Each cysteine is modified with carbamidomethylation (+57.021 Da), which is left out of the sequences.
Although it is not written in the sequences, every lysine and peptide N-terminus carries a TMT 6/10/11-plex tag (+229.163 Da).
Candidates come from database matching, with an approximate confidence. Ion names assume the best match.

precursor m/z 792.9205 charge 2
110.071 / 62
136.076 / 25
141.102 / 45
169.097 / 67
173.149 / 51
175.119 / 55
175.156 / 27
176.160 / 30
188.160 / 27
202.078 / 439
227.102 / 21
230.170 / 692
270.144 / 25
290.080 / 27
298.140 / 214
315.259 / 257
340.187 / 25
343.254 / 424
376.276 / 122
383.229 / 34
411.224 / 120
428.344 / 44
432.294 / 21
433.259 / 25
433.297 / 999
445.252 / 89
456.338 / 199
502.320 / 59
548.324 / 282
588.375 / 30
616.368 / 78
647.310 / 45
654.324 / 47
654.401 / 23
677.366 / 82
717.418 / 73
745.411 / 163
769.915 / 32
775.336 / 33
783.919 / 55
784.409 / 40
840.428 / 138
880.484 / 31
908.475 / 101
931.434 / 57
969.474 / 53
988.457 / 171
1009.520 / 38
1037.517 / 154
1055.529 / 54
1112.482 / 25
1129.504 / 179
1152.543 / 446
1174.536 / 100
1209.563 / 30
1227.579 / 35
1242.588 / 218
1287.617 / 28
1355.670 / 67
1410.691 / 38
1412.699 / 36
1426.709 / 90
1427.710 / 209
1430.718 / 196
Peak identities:
imm. Y	136.08
intact tag	230.17
int CE	290.08
a1	315.26
b1	343.25
y1	376.28
a2	428.34
y2	433.30
b2	456.34
y3	548.32
a3	588.38
b3	616.37
y4	677.37
a4	717.42
b4	745.41
parent-H2O²⁺	783.92
parent-NH3²⁺	784.41
y5	840.43
a5	880.48
b5	908.48
y6	969.47
a6	1009.52
b6	1037.52
y7-NH3	1112.48
y7	1129.50
b7	1152.54
b8	1209.56
y8	1242.59
Proposed peptide: IICEYEDGK, probability 0.99
Formula: C64[13C]8H115N13[15N]2O22S; Monoisotopic mass: 1583.8271 Da; Precursor error: -0.4 ppm; Share of listed intensity explained: 65%; Backbone bonds with an ion: 8 of 8; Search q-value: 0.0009; Protein match: Branched-chain-amino-acid aminotransferase (EG352_01560, A0A1Z3VZA7); Position in protein: 30-38; Measured neutral mass: 1583.826 Da; Specificity: one end was not made by the enzyme

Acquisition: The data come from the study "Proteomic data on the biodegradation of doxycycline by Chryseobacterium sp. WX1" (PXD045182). Sampled organism(s): Chryseobacterium sp. P567. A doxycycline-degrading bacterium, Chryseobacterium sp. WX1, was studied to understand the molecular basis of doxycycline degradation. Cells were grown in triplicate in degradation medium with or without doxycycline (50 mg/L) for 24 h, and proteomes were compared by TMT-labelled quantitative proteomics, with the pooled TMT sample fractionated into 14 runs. Experimental condition: strain: WX1; material: cells; time: 24 h; medium: doxycycline degradation medium. For digestion, trypsin was used. Measured on Orbitrap Exploris 480 (HCD).